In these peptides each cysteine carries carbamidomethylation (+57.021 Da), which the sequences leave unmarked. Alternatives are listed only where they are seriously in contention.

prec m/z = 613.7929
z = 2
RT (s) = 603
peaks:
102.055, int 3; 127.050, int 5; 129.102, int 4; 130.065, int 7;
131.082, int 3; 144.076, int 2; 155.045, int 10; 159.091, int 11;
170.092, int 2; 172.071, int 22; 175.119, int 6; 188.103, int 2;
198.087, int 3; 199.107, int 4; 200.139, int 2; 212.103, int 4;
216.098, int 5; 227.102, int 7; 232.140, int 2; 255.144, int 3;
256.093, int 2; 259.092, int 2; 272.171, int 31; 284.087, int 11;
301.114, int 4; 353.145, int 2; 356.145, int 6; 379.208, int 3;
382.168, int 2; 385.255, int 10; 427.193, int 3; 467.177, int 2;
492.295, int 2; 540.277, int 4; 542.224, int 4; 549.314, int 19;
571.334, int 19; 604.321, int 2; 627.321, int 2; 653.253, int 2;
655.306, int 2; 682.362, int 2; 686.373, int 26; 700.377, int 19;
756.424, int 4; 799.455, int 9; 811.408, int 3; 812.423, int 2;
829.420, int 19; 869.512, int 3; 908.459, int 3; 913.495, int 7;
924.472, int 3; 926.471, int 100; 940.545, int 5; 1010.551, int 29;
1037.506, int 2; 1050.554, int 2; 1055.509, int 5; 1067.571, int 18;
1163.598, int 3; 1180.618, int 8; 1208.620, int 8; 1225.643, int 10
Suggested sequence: GNEPEEWIPR (99%)
Modified residues: none
Chemical formula: C54H79N15O18
Monoisotopic mass: 1225.5728 Da
Precursor mass error: -1.2 ppm
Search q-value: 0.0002
Order not shown by the fragments: G1-N2
Peak identities:
102.055 imm. E
144.076 a2
155.045 b2-NH3
159.091 imm. W
172.071 b2
175.119 y1
199.107 internal EP-CO
227.102 internal EP
255.144 y2-NH3
259.092 internal EE
272.171 y2
284.087 b3-NH3
301.114 b3
356.145 internal EPE
385.255 y3
542.224 internal PEEW
571.334 y4
655.306 internal PEEWI
682.362 y5-H2O
700.377 y5
811.408 y6-H2O
829.420 y6
908.459 y7-H2O
926.471 y7
1037.506 y8-H2O
1055.509 y8

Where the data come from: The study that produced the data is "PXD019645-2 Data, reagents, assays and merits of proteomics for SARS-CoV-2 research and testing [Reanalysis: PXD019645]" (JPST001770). Enzymatic digestion was performed using trypsin. Acquisition was done on Orbitrap Fusion Lumos.